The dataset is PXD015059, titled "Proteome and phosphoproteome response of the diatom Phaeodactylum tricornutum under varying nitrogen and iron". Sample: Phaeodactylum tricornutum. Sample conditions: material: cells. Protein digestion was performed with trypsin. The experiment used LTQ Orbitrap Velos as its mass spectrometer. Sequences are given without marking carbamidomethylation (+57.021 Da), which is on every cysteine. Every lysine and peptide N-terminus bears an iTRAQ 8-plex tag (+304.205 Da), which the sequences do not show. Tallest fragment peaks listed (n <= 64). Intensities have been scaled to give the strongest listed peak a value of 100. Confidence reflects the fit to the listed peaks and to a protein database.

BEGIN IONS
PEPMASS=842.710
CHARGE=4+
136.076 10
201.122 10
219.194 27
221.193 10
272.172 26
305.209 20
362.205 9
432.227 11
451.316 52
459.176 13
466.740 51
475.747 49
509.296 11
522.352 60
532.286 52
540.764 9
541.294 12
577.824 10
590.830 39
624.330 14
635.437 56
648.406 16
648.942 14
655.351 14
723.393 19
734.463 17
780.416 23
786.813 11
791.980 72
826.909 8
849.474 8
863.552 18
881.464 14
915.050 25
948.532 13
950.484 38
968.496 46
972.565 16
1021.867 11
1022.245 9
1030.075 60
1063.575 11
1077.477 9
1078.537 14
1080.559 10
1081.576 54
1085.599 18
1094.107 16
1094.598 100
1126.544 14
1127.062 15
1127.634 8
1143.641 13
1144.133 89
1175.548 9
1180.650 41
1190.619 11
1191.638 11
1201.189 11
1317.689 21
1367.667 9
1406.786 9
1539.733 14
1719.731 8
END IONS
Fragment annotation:
  451.316 y1 +K
  522.352 y2 +A
  635.437 y3 +L
  863.552 y5 +EV
  734.463 y8²⁺ +TAK
  791.980 y9²⁺ +D
  915.050 y11²⁺ +FV
  972.565 y12²⁺ +D
  1030.075 y13²⁺ +D
  1094.598 y14²⁺ +E
  1144.133 y15²⁺ +V
  509.296 b2 +GF
  624.330 b3 +N[Deamidated]
  723.393 b4 +V
  780.416 b5 +G
  881.464 b6 +T
  968.496 b7 +S
  1081.576 b8 +L
  1180.650 b9 +V
  1539.733 b12 +EDD
  1317.689 b19²⁺
  1085.599 y14-H2O²⁺
  950.484 b7-H2O
  1063.575 b8-H2O
  201.122 SL internal
  305.209 tag ion
Rank 1: GFN[Deamidated]VGTSLVEDDFVDTAKEVLAK
Assignment confidence: very high
Species: Phaeodactylum tricornutum; Residues whose order the peaks leave open: G1-F2, F13-V14, T16-K18